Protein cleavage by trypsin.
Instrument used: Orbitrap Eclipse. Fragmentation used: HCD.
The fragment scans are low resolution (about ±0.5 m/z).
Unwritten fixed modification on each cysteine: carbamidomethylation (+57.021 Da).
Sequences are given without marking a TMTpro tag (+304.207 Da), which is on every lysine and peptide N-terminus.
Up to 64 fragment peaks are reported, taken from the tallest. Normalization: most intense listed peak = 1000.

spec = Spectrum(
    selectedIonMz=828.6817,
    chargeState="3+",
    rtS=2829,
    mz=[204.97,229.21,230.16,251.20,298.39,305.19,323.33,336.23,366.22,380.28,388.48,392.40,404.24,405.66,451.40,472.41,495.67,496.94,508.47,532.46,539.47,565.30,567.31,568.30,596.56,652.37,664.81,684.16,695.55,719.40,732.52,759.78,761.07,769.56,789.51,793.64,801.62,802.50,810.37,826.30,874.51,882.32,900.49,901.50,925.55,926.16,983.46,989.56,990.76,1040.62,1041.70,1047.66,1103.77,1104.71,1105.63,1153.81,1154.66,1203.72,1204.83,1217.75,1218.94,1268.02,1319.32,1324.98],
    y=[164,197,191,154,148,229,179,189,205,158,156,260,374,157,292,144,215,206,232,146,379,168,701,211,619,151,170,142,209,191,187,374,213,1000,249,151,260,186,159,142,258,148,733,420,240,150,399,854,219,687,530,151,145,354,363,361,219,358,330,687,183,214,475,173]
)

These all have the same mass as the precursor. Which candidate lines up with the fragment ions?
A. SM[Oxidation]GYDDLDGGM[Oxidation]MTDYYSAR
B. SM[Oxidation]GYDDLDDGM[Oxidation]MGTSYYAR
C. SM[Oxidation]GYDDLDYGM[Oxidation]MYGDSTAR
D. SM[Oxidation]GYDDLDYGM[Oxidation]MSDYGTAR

D
Ion matches (b and y): 8 for A, 9 for B, 11 for C and 13 for D.

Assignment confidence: probable
Also possible: SM[Oxidation]GYDDLDYGMM[Oxidation]SDYGTAR [unlikely]
Assignments, taking the likeliest candidate: y7 769.56, b6 989.56, y8 900.49, y5 567.31, b8 1217.75, b3 596.56, y8 iso1 901.50, b2 539.47, y4 404.24, y10 1104.71, b1 392.40, b5 874.51, y5 iso1 568.30, y2-NH3 229.21, b10(2+) 719.40, b8 iso1 1218.94, y9 1047.66